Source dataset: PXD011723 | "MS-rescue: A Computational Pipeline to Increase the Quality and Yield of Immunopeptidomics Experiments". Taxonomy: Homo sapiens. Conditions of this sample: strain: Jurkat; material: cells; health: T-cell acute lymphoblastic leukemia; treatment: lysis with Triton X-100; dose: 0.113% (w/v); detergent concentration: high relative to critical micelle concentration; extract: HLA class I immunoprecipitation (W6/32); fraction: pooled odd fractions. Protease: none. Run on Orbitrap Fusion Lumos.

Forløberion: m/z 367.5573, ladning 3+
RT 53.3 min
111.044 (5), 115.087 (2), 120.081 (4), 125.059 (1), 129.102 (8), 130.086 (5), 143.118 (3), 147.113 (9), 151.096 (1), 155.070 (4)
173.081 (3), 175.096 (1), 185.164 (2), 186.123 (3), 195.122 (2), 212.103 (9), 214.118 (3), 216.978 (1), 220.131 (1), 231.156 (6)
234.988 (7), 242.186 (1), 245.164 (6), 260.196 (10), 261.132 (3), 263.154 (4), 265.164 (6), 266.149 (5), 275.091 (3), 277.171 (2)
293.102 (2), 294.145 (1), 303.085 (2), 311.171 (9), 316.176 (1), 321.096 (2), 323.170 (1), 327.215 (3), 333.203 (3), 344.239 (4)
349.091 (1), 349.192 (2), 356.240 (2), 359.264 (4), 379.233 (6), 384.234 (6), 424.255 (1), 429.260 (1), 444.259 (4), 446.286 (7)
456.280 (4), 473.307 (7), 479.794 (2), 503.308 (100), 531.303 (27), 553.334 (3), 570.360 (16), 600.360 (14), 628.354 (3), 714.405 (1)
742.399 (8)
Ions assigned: [(147.11, "y1 +K"), (260.20, "y2 +L"), (359.26, "y3 +V"), (473.31, "y4 +N"), (570.36, "y5 +P"), (327.22, "b3 +GLR"), (384.23, "b4 +G"), (531.30, "b5 +F"), (628.35, "b6 +P"), (742.40, "b7 +N"), (129.10, "y1-H2O"), (130.09, "y1-NH3"), (242.19, "y2-H2O"), (456.28, "y4-NH3"), (553.33, "y5-NH3"), (277.17, "y5-NH3 2+"), (143.12, "a2"), (356.24, "a4"), (503.31, "a5"), (600.36, "a6"), (714.41, "a7"), (311.17, "internal PNV"), (424.26, "internal PNVL"), (120.08, "imm(F)")]
Proposed sequence: GLRGFPNVLK (prob. 99%)
PTMs: none; Molecular formula: C51H85N15O12; Precursor error: -0.1 ppm; Share of listed intensity explained: 68%; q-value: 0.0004; From protein: Mpv17-like protein 2 (MPV17L2, Q567V2); Protein's organism: Homo sapiens; Stretches of unproven order: G1-R3